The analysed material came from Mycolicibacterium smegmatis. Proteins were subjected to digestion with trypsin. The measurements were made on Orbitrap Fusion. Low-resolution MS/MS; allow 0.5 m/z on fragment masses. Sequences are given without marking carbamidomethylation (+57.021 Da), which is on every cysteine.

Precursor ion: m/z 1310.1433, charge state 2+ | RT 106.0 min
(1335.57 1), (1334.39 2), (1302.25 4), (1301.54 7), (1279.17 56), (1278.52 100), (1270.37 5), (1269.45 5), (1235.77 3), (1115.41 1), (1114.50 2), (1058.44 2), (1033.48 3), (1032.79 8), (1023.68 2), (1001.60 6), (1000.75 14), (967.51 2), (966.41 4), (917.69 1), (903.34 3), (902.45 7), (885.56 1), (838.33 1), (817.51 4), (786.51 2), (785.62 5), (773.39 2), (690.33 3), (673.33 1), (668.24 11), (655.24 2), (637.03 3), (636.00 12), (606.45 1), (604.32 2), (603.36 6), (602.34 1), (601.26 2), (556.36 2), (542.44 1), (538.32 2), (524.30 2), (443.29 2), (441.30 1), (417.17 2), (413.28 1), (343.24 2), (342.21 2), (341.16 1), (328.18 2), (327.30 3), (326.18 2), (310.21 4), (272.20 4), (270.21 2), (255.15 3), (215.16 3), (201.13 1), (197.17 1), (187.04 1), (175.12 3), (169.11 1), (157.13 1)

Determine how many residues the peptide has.
Peptide length = 23 residues.

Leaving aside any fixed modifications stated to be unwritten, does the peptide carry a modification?
Yes, namely oxidation on M17.

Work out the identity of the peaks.
y1 = 175.12, y2 = 272.20, y3 = 343.24, y5 = 603.36, y6 = 690.33, y8 = 966.41, y11^2 = 668.24, y14^2 = 817.51, y18^2 = 1032.79, b2 = 215.16, b3 = 328.18, y2-17 = 255.15, y3-17 = 326.18, b3-18 = 310.21, b18-17^2 = 1000.75, y5 M+1 = 604.32, y8 M+1 = 967.51

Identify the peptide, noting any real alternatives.
LTILDVMAEAIDRPDEM[Oxidation]SPYAPR - 0.98

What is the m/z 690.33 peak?
Identity of m/z 690.33: y6 - the last 6 residues (SPYAPR), charge 1+.

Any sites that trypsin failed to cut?
Missed sites: 0.

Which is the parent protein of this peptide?
Polyribonucleotide nucleotidyltransferase (pnp, A0QVQ5), residues 571 to 593.